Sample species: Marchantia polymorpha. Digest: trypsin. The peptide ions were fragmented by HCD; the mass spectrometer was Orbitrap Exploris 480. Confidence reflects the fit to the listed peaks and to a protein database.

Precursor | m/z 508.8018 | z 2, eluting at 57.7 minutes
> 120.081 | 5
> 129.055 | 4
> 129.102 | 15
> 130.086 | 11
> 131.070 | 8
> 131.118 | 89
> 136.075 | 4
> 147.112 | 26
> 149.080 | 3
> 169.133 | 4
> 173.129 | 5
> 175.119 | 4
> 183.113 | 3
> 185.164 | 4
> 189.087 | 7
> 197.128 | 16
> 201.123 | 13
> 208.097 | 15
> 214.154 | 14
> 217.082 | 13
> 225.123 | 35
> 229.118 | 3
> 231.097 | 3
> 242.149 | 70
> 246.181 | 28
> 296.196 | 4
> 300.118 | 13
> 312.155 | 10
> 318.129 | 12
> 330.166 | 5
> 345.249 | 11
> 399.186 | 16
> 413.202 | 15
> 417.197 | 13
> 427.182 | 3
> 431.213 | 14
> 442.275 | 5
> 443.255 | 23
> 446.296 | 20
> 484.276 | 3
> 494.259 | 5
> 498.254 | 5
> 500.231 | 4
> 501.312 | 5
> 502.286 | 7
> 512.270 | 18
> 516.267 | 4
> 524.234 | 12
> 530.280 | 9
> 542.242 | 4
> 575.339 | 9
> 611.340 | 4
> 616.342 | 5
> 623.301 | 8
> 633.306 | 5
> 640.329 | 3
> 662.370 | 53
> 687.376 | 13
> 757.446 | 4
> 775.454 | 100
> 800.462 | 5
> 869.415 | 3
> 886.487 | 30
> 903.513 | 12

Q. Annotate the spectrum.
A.
y(1) +K: 147.112
y(2) +V: 246.181
y(3) +V: 345.249
y(4) +T: 446.296
y(5) +E: 575.339
y(6) +S: 662.370
y(7) +L: 775.454
y(8) +Q: 903.513
b(2) +LQ: 242.149
y(1)-H2O: 129.102
y(1)-NH3: 130.086
y(7)-H2O: 757.446
y(8)-NH3: 886.487
y(8)-H2O(2+): 443.255
b(2)-NH3: 225.123
a(2): 214.154
internal LS-CO: 173.129
internal LS-H2O: 183.113
internal SE-CO: 189.087
internal LS: 201.123
internal SE: 217.082
internal ET: 231.097
internal SET-H2O: 300.118
internal LSE-H2O: 312.155
internal SET: 318.129
internal LSE: 330.166
internal SETV: 417.197
internal LSET: 431.213

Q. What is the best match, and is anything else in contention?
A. LQLSETVVK
Conf.: 99%

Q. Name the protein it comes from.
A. Uncharacterized protein (AXG93_4805s1040, A0A176VGB6), residues 352 to 360.

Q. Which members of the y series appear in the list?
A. y1, y2, y3, y4, y5, y6, y7 and y8.